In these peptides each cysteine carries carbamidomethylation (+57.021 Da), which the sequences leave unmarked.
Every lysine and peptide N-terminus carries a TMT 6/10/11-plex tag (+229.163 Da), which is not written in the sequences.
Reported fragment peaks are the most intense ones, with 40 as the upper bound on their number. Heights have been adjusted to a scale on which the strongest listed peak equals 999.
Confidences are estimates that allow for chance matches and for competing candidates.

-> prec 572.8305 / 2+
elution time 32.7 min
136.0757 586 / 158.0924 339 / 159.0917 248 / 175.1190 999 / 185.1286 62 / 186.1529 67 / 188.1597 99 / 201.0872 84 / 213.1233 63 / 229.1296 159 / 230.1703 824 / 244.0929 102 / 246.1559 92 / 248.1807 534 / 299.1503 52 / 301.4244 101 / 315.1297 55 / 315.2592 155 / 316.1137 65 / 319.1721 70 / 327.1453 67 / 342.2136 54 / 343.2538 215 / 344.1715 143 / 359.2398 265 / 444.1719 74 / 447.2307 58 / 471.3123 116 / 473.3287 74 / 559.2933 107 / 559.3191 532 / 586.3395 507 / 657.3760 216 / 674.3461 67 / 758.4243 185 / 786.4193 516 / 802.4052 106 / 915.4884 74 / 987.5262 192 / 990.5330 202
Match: LQDAEIAR
Posterior probability: 99%
Chemical formula: C46[13C]4H86N13[15N]O16
Matched intensity: 68%
Source protein: Protein S100-A6 (S100a6, P14069)
Location: 48-55
Organism: Mus musculus
Interpreted peaks:
* 158.09 = y1-NH3
* 175.12 = y1
* 185.13 = internal-IA
* 201.09 = internal-AE
* 229.13 = y2-NH3
* 230.17 = intact tag
* 244.09 = internal-QD
* 246.16 = y2
* 315.13 = internal-QDA
* 315.26 = a1
* 316.11 = internal-DAE
* 342.21 = y3-NH3
* 343.25 = b1
* 359.24 = y3
* 444.17 = internal-QDAE
* 471.31 = b2
* 559.32 = y5
* 586.34 = b3
* 657.38 = b4
* 674.35 = y6
* 758.42 = a5
* 786.42 = b5
* 802.41 = y7

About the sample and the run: Organism of origin: Mus musculus. Experimental condition: run type: fraction series; material: hippocampus; time: 12 months of age; extract: RIPA-insoluble fraction (8 M urea, 2% SDS); tmt mix: wild type and N40K transgenic; fraction: 30. The digestion used trypsin. Instrument used: Q Exactive HF. Fragmentation used: HCD.